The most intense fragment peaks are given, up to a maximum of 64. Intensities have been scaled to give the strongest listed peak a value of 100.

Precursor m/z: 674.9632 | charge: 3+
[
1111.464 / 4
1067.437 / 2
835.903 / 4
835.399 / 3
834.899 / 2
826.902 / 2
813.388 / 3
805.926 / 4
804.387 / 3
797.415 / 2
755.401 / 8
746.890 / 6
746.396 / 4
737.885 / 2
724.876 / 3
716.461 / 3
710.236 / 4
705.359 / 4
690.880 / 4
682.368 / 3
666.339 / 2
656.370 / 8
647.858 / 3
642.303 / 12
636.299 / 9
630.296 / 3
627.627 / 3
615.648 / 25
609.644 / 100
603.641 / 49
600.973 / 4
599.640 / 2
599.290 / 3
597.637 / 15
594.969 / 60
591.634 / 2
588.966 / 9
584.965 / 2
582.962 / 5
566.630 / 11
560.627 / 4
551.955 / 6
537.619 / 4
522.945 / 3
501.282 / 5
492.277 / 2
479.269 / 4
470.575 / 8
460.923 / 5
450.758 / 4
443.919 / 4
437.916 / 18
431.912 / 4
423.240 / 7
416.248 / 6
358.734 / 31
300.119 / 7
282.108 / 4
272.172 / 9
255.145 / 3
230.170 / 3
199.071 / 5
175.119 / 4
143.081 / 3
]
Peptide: (+42.01)-SSTES(+79.97)PGRTS(+79.97)DK(+229.16)SPR
Probability correct: 45%
Alternatives: (+42.01)-S(+79.97)STESPGRTS(+79.97)DK(+229.16)SPR 20%; (+42.01)-SS(+79.97)TESPGRTS(+79.97)DK(+229.16)SPR 15%; (+42.01)-SST(+79.97)ESPGRTS(+79.97)DK(+229.16)SPR 5%
Localization is not certain.
From protein: Synaptophysin-like protein 2 (Sypl2, O89104); Location: 2-16; Neutral mass: 2021.868 Da
Interpreted peaks for the first candidate: 358.734 (y4 2+); 642.303 (parent-H3PO4 3+); 272.172 (y2); 656.370 (y10-H3PO4 2+); 300.119 (b3-H2O); 416.248 (y5 2+); 199.071 (b2-H2O); 501.282 (y7-H3PO4 2+); 175.119 (y1); 705.359 (y10 2+); 450.758 (y6-H3PO4 2+); 716.461 (y4); 230.170 (tag ion); 255.145 (y2-NH3); 804.387 (y12-H3PO4 2+)

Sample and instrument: Sample from Mus musculus. Conditions of this sample: strain: C57BL/6J; material: quadriceps muscle; extract: TiO2 phosphopeptide enrichment (acetyl-lysine flow-through); sex: male; mixed groups: young, aged, aged + Corylin, pooled reference. Proteolysis: trypsin. What were the spectra measured on? Orbitrap Fusion Lumos.